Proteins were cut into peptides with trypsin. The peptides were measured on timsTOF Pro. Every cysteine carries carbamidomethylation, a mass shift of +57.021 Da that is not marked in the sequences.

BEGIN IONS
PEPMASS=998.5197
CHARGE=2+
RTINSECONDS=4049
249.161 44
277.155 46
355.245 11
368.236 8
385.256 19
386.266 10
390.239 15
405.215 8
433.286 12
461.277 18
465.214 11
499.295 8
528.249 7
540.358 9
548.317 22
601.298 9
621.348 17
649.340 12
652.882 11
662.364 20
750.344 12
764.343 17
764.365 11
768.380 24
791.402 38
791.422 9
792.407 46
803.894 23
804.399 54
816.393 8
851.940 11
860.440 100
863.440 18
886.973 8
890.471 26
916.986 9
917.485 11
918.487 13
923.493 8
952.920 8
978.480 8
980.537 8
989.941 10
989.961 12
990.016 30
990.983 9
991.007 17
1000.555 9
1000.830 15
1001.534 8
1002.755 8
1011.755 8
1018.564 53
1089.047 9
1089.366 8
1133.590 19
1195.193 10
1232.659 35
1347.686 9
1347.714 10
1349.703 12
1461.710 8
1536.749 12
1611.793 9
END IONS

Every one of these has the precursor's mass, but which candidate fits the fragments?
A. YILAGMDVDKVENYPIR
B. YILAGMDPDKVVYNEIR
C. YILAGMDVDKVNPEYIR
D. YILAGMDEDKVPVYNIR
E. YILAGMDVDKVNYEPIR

A: YILAGMDVDKVENYPIR. Matching the b and y ions to the spectrum gives 20 for A, 11 for B, 16 for C, 11 for D and 18 for E.

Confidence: 0.99
Annotated peaks: a2 (249.16), b2 (277.16), y3-NH3 (368.24), y3 (385.26), b3 (390.24), b4 (461.28), y4 (548.32), b6 (649.34), y5 (662.36), b7 (764.37), y13++ (768.38), y6 (791.40), y14++ (803.89), y15-NH3++ (851.94), y15++ (860.44), b8 (863.44), y7 (890.47), y16++ (916.99), y16++ 13C (917.49), precursor-NH3++ (990.02), y8-H2O (1000.56), y8-NH3 (1001.53), y8 (1018.56), y9 (1133.59), y10 (1232.66), y11 (1347.69), y12-NH3 (1461.71), b14 (1611.79)